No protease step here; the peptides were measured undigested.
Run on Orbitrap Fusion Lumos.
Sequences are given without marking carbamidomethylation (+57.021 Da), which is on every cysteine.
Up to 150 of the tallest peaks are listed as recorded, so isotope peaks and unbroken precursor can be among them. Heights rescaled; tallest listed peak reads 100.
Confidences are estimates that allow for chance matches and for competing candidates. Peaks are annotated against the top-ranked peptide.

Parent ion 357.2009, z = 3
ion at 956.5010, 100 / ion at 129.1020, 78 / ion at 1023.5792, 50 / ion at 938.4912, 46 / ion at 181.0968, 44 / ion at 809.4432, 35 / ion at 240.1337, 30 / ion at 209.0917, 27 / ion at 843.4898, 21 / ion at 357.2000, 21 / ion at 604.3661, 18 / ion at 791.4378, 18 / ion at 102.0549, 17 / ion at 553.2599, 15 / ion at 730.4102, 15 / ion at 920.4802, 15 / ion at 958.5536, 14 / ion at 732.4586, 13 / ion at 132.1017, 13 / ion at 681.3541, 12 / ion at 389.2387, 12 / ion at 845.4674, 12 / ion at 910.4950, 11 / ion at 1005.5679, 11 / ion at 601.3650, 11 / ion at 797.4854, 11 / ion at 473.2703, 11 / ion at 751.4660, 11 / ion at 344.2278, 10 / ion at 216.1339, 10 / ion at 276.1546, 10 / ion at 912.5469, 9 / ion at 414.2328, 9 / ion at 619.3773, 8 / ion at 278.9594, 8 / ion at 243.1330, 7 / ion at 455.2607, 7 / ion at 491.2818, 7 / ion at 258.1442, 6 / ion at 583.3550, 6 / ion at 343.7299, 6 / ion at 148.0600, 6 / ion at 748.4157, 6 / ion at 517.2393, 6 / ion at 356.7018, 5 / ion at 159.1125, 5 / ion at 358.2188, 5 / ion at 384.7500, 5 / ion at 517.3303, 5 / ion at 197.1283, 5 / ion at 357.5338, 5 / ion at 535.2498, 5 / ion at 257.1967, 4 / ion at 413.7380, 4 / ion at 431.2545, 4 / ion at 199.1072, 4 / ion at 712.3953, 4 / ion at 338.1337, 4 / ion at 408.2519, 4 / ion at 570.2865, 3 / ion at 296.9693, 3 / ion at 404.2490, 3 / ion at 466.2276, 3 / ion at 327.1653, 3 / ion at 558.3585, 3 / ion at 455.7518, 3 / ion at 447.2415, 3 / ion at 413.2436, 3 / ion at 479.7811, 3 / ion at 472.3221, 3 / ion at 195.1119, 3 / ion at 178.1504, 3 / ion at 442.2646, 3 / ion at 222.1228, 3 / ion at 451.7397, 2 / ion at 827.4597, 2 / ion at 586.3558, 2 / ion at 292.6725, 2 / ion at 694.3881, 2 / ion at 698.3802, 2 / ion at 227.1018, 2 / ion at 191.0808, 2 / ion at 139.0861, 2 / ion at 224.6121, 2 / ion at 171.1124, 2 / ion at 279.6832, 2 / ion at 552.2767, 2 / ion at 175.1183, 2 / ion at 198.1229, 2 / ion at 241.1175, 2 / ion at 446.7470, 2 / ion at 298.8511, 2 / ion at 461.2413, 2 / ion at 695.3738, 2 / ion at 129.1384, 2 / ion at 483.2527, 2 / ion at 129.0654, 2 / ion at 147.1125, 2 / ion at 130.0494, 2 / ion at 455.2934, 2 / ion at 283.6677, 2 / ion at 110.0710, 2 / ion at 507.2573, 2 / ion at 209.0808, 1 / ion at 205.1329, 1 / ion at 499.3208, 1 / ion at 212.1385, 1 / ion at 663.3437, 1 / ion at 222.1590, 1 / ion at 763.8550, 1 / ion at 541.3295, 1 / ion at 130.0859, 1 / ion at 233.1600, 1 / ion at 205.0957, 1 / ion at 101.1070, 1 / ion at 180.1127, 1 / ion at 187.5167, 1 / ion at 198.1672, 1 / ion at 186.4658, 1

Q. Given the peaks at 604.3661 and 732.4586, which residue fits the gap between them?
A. The match is lysine (K): gap 128.0925, residue mass 128.0950.

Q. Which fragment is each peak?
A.
ion	m/z
y1 +L	132.1017
y3 +KE	389.2387
y4 +K	517.3303
y5 +S	604.3661
y6 +K	732.4586
y7²⁺ +E	431.2545
y8 +P	958.5536
y8²⁺	479.7811
b2 +[Gln->pyro-Glu]-QP	209.0917
b3 +E	338.1337
b4 +K	466.2276
b5 +S	553.2599
b6 +K	681.3541
b7 +K	809.4432
b8 +E	938.4912
y2-H2O	243.1330
y4-H2O	499.3208
y5-H2O	586.3558
y7-H2O	843.4898
b2-H2O	191.0808
b4-H2O²⁺	224.6121
b5-H2O	535.2498
b6-H2O	663.3437
b7-H2O	791.4378
b8-H2O	920.4802
a2	181.0968
a8	910.4950
precursor³⁺	357.2000
internal KSK	344.2278
internal KSKK	472.3221
internal EKSK	473.2703
imm. K	101.1070
imm. E	102.0549
precursor³⁺ 13C	357.5338

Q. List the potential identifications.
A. [Gln->pyro-Glu]-QPEKSKKEL [high, 99%]